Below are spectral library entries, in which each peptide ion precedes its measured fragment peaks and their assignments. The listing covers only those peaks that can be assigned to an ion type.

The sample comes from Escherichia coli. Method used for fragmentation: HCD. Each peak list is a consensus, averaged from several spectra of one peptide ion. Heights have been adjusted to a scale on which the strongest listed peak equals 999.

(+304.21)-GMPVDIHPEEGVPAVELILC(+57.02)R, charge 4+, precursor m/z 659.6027
102.056 455 Imm-E
110.072 999 Imm-H
133.044 352 Imm-C(cam)
141.103 455 int PA-CO
169.098 669 int PA
175.120 747 y1
227.104 250 int PE
229.122 275 int DI
259.095 441 int EE
305.212 341 intact tag
318.125 345 y2-NH3
335.152 377 y2
362.234 323 b1
413.168 381 int PEEG
448.236 962 y3
493.276 427 b2
527.788 234 b7++
561.321 885 y4
674.408 719 y5
733.870 823 b11++
783.403 961 b12++
803.449 697 y6
804.433 809 b5
867.451 237 b14++
902.522 258 y7
917.508 383 b6
1054.573 481 b7
Est. probability: 99%

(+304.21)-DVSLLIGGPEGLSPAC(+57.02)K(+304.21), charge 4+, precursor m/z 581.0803
102.056 350 Imm-E
284.126 463 int GPE
305.211 453 intact tag
390.225 312 y4++
420.239 460 b1
451.319 999 y1
519.306 235 b2
606.341 591 b3
611.350 429 y2
719.424 810 b4
779.441 513 y4
832.511 684 b5
Est. probability: 99%

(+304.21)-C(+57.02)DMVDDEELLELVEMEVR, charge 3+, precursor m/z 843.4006
102.056 792 Imm-E
104.054 155 Imm-M
158.093 143 y1-NH3
175.120 679 y1
199.182 143 int LL-CO
215.140 286 int EL-CO
227.177 126 int LL
229.120 182 int VE
231.062 159 int DD
243.135 437 int EL
245.078 226 int DE
257.162 136 y2-NH3
259.094 488 int EE
261.093 151 int EM
274.189 686 y2
305.211 182 intact tag
360.106 174 int DDE
403.233 173 y3
465.244 245 b1
534.274 438 y4
580.271 523 b2
663.317 600 y5
711.312 510 b3
762.386 767 y6
810.381 515 b4
875.471 587 y7
925.408 335 b5
1004.515 679 y8
1040.437 460 b6
1117.602 372 y9
1169.480 389 b7
1298.525 999 b8
1411.610 267 b9
Est. probability: 99%

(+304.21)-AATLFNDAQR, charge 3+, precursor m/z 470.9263
101.072 116 Imm-Q
158.093 127 y1-NH3
175.120 603 y1
200.104 97 int AQ
230.079 136 int ND
286.152 196 y2-NH3
301.116 93 int NDA
303.179 99 y2
305.212 136 intact tag
348.255 87 a1
374.217 682 y3
375.213 111 y3 isotope
376.249 999 b1
377.148 107 int FND
419.291 142 a2
447.286 679 b2
489.245 285 y4
520.341 84 a3
530.325 755 b3-H2O
548.335 482 b3
586.262 180 y5-NH3
603.289 614 y5
643.412 94 b4-H2O
661.420 137 b4
733.329 115 y6-NH3
750.358 536 y6
Est. probability: 99%